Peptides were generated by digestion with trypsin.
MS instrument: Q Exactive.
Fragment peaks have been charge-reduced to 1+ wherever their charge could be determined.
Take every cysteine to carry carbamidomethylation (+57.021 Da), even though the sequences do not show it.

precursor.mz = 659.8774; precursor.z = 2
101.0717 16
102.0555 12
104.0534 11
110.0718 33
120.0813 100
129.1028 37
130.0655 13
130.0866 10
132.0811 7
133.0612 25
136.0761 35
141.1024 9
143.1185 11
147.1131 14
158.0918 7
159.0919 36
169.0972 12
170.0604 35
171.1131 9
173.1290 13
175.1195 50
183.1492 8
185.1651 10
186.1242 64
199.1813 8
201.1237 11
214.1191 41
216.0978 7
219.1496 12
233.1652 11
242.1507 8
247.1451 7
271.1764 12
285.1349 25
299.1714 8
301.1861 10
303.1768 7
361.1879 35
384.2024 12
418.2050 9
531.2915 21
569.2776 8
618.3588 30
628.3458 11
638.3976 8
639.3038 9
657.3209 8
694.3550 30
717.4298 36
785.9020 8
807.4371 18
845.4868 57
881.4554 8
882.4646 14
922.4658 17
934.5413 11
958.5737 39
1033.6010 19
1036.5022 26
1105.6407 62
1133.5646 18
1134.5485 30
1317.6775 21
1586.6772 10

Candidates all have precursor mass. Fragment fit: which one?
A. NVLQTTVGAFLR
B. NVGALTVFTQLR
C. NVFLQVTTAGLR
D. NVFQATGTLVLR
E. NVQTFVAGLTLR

NVFLQVTTAGLR, option C.

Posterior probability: 99%
Fragment assignments:
- 101.07: immonium Q
- 120.08: immonium F
- 143.12: int(GL-CO)
- 158.09: y1-NH3
- 171.11: int(GL)
- 173.13: int(VT-CO)
- 175.12: y1
- 186.12: a2
- 201.12: int(VT)
- 214.12: b2
- 219.15: int(VF-CO)
- 242.15: int(LQ)
- 247.15: int(VF)
- 271.18: y2-NH3
- 361.19: b3
- 618.36: y6
- 717.43: y7
- 845.49: y8
- 958.57: y9
- 1105.64: y10